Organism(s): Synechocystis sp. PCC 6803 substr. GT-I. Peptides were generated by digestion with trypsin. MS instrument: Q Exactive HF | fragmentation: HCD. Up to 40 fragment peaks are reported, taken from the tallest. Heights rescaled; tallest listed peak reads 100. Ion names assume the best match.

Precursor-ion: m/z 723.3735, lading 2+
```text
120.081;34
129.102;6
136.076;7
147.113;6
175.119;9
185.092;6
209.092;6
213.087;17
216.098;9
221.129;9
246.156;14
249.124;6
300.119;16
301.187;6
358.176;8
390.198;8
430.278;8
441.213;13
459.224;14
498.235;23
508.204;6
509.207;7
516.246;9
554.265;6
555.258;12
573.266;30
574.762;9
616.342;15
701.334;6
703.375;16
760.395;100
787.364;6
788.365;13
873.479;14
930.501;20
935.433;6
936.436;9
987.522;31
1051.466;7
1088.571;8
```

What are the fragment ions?
175.12 is y1 +R; 246.16 is y2 +A; 430.28 is y4 +AI; 616.34 is y6 +GE; 703.38 is y7 +S; 760.40 is y8 +G; 873.48 is y9 +I; 930.50 is y10 +G; 987.52 is y11 +G; 1088.57 is y12 +T; 358.18 is b3 +[-17.0265]-QVF; 459.22 is b4 +T; 516.25 is b5 +G; 573.27 is b6 +G; 441.21 is b4-18; 498.24 is b5-18; 555.26 is b6-18; 216.10 is internal-TGG; 221.13 is internal-FT-28; 249.12 is internal-FT; 120.08 is imm. F

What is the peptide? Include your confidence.
[-17.0265]-QVFTGGIGSGEAIAR
Match probability: 0.99

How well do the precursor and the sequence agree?
The calculated value is m/z 723.3728, and the resulting error is +1.0 ppm.

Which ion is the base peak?
At m/z 760.395: y8, corresponding to the last 8 residues (GSGEAIAR), charge 1+.

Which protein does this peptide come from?
Slr1537 protein (slr1537, P73422), residues 63 to 77.